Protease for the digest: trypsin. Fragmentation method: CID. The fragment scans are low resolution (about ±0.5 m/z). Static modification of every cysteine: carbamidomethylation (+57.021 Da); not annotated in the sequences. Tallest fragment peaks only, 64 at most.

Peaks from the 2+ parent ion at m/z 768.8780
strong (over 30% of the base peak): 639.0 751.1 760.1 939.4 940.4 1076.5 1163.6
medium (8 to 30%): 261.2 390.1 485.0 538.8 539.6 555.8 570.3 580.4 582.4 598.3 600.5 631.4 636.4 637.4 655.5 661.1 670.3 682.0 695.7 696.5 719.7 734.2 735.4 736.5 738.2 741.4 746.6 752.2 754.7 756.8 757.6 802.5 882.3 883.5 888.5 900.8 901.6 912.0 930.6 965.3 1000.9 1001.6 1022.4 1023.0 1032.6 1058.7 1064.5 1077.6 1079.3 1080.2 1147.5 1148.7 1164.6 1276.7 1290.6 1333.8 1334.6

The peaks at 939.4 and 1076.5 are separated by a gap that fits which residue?
The peaks are 137.1 apart, matching histidine (H) with residue mass 137.1.

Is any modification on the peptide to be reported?
No modifications to list.

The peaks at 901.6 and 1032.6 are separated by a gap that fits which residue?
The two peaks differ by 131.0; this matches methionine (M), residue mass 131.0.

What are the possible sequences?
* FLLSHGFVMDGEGK [99%]

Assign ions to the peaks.
mz,ion
261.2,b2
390.1,y4
538.8,y10^2
570.3,a5
580.4,b5-H2O
582.4,y11^2
598.3,b5
636.4,y6
639.0,y12^2
655.5,b6
760.1,p-H2O^2
802.5,b7
901.6,b8
939.4,y9
940.4,y9 M+1
1032.6,b9
1076.5,y10
1077.6,y10 M+1
1147.5,b10
1148.7,b10 M+1
1163.6,y11
1164.6,y11 M+1
1276.7,y12
1333.8,b12

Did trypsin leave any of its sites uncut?
None present.